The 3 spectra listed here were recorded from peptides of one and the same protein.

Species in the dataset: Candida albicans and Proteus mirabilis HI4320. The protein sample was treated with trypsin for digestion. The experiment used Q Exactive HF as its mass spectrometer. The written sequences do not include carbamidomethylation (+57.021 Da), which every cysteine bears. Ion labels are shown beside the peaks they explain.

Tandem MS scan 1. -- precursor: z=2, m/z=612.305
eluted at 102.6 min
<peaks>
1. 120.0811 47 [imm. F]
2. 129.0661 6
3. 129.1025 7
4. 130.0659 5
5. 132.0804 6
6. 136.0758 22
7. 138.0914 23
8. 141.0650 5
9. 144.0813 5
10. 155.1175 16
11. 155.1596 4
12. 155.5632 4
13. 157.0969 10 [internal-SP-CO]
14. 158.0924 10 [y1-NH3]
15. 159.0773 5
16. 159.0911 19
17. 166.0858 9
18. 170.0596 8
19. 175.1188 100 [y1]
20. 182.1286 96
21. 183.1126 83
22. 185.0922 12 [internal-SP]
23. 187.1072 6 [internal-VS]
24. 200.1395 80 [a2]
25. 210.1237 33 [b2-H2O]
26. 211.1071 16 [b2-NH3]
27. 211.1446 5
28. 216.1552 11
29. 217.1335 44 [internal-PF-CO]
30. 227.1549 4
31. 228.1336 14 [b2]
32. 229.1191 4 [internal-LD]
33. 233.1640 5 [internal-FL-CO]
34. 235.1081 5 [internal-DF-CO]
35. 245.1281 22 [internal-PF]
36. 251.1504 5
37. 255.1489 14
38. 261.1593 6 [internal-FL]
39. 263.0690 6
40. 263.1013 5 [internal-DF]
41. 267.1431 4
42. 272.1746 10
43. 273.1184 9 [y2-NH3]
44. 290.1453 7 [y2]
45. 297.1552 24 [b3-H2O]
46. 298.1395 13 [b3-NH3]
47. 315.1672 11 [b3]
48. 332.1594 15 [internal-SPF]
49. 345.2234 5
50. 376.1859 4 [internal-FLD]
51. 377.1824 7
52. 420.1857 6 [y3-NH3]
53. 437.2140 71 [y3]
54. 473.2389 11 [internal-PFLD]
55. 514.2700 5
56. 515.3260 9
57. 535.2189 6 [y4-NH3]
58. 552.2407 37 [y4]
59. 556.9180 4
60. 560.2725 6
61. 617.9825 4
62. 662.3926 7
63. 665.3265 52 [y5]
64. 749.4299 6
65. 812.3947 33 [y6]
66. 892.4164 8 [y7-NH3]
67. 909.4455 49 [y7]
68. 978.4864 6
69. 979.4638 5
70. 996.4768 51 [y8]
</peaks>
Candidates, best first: {"QVSPFLDFDR": "almost certain, 99%"}

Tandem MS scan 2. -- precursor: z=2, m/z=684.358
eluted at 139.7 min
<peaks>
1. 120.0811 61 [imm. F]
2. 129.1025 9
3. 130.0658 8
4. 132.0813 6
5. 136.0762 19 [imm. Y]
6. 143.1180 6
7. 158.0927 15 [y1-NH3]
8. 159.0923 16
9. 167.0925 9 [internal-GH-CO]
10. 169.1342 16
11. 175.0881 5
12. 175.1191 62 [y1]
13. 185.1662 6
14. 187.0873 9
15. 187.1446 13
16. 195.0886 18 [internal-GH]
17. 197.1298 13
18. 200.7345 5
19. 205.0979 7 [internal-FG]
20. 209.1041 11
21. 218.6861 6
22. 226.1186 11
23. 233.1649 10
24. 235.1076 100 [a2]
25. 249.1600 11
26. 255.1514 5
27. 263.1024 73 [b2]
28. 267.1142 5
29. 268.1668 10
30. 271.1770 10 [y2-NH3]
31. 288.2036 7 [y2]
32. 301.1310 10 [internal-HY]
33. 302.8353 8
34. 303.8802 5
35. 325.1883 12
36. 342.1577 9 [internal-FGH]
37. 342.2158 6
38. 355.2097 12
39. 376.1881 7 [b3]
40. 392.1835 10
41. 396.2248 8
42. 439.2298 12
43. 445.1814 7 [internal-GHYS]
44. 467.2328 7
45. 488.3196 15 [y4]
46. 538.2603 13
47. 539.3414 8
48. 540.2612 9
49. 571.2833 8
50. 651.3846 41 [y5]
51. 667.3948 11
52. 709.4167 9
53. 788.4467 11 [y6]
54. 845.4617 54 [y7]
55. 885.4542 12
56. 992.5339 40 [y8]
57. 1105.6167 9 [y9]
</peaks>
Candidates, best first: {"DFLFGHYSILR": "almost certain, 99%"}

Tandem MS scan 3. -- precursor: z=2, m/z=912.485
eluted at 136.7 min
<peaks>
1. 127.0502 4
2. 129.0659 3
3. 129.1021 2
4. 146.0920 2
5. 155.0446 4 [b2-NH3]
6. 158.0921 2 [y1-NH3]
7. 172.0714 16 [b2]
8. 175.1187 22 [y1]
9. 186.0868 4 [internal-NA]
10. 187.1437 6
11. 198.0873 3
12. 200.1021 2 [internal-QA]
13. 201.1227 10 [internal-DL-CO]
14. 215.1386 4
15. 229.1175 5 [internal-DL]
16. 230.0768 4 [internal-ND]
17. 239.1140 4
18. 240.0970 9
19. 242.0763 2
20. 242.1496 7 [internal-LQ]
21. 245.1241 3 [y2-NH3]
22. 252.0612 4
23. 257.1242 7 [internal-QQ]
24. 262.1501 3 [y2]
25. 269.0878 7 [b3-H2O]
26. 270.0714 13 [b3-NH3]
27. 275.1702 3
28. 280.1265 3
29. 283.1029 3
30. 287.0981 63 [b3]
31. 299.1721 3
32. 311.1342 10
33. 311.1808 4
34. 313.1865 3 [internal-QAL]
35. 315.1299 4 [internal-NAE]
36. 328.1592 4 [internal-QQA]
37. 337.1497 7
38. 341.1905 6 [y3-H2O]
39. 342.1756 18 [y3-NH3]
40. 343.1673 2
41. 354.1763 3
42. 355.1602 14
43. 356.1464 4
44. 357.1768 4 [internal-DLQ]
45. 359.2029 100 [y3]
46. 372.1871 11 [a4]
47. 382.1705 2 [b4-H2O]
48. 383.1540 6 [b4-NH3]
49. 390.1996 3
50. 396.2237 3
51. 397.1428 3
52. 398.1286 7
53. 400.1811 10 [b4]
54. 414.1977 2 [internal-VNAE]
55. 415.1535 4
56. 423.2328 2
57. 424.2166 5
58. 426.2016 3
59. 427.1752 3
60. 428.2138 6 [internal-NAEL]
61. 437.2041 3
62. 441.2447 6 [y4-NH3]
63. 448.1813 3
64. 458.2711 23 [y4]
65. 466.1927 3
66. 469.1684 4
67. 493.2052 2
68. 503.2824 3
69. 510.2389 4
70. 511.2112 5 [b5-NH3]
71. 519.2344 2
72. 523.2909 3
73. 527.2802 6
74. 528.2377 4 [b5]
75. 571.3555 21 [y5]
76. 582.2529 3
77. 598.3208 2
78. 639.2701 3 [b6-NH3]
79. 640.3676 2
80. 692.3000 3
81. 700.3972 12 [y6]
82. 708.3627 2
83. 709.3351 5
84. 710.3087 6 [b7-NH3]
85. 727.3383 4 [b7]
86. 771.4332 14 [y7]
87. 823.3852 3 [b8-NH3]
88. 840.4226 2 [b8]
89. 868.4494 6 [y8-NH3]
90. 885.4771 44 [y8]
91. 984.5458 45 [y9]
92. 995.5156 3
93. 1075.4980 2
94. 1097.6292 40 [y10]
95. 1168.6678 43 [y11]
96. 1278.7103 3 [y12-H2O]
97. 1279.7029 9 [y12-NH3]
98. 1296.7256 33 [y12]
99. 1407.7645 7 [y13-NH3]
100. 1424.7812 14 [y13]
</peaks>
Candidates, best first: {"GNDLQQALVNAELVPSR": "almost certain, 99%"}

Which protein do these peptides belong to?
Tyrosine--tRNA ligase (tyrS, B4EWL6, Proteus mirabilis).

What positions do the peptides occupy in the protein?
QVSPFLDFDR (111-120), GNDLQQALVNAELVPSR (360-376), DFLFGHYSILR (406-416).

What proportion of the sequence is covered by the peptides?
Residue count: 38 covered of 428 total (9%).